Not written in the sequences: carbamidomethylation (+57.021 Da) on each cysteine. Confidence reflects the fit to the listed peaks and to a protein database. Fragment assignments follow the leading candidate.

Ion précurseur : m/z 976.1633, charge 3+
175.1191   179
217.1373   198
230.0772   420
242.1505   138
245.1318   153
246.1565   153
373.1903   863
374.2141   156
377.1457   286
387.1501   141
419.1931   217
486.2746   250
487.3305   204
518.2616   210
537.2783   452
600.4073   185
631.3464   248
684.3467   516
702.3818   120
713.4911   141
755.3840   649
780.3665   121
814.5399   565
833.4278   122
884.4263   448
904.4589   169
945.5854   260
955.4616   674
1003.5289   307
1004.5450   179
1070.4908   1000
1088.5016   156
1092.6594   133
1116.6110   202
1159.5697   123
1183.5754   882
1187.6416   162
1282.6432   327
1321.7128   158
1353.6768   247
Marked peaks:
175.1191,y1+ +R
246.1565,y2+ +A
374.2141,y3+ +Q
537.2783,y4+ +Y
684.3467,y5+ +F
755.3840,y6+ +A
884.4263,y7+ +E
955.4616,y8+ +A
1070.4908,y9+ +D
1183.5754,y10+ +L
1282.6432,y11+ +V
1353.6768,y12+ +A
245.1318,b2+ +ML
373.1903,b3+ +Q
486.2746,b4+ +L
833.4278,b7+ +PSY
904.4589,b8+ +A
1003.5289,b9+ +V
1116.6110,b10+ +L
1187.6416,b11+ +A
217.1373,a2+
242.1505,int. LQ
387.1501,int. QEE
419.1931,int. PSYA
518.2616,int. PSYAV
631.3464,int. PSYAVL
Proposed sequence: MLQLPSYAVLAQEEAVLDAEAFYQAR
Est. probability: 0.99
Chemical formula: C132H204N32O41S
Calculated mass: 2925.4582 Da
Precursor error: +3.4 ppm
Intensity explained: 75%
Cleavages seen: 20 of 25
Observed mass: 2925.468 Da
Stretches of unproven order: M1-L2, P5-Y7, Q12-E14

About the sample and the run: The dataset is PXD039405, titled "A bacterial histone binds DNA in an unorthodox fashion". Sample details: organism: Bdellovibrio bacteriovorus; material: cells; extract: whole cell extract; method: Q Exactive, HCD, 120 min gradient. enzyme=trypsin. Spectra were acquired by HCD fragmentation.